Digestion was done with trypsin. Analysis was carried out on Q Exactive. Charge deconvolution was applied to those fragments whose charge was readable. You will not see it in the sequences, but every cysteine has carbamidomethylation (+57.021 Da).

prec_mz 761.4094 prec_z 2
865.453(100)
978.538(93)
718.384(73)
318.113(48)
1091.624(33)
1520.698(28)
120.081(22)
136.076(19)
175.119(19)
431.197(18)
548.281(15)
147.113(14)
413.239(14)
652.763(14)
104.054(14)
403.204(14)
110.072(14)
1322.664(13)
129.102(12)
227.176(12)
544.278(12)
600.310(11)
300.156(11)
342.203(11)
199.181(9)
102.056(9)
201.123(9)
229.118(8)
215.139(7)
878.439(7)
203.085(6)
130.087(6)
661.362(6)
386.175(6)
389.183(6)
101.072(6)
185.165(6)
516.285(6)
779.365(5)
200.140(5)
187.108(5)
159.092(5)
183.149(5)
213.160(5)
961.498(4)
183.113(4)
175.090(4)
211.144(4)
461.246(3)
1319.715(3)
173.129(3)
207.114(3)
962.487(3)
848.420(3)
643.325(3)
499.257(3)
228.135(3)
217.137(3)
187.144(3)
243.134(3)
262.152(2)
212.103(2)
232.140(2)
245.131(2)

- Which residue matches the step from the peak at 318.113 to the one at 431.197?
  Gap of 113.084 observed, consistent with residue mass 113.084 for leucine or isoleucine (L/I).

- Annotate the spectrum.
  175.119: y1, 461.246: y4, 548.281: y5, 661.362: y6, 718.384: y7, 865.453: y8, 978.538: y9, 1091.624: y10, 203.085: b2, 318.113: b3, 431.197: b4, 544.278: b5, 848.420: y8-NH3, 175.090: a2, 403.204: a4, 516.285: a5, 173.129: internal LS-CO, 183.113: internal LS-H2O, 199.181: internal LL-CO, 201.123: internal LS, 227.176: internal LL, 229.118: internal DL, 300.156: internal ADL, 342.203: internal DLL, 413.239: internal ADLL, 104.054: imm M, 120.081: imm F

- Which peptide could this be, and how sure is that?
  {"MADLLLFGLSNATR": "99%"}